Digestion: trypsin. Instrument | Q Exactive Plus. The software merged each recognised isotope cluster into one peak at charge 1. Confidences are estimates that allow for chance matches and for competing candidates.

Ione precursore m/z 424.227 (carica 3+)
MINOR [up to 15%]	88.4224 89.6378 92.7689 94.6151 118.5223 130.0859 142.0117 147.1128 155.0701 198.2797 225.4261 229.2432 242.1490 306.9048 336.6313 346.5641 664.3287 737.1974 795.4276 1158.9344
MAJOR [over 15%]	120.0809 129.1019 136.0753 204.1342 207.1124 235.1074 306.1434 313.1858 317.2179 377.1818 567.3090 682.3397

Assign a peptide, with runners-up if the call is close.
AYAAVIDSYLGK [0.99]

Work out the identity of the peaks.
{"y1": 147.1128, "y2": 204.1342, "y3": 317.2179, "y5": 567.3090, "y6": 682.3397, "y7": 795.4276, "b2": 235.1074, "b3": 306.1434, "b4": 377.1818, "y1-18": 129.1019, "y1-17": 130.0859, "y6-18": 664.3287, "a2": 207.1124, "int. AAV": 242.1490, "imm(Y)": 136.0753}

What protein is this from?
Aminopeptidase (SAMN05444388_101787, A0A1M6Q3V5), residues 180 to 191; it is shared, with other genes numbering 1.

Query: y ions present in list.
y1, y2, y3, y5, y6 and y7.

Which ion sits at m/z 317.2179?
Peak at m/z 317.2179, assigned y3: the last 3 residues (LGK), charge 1+.

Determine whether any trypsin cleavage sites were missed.
The peptide contains none.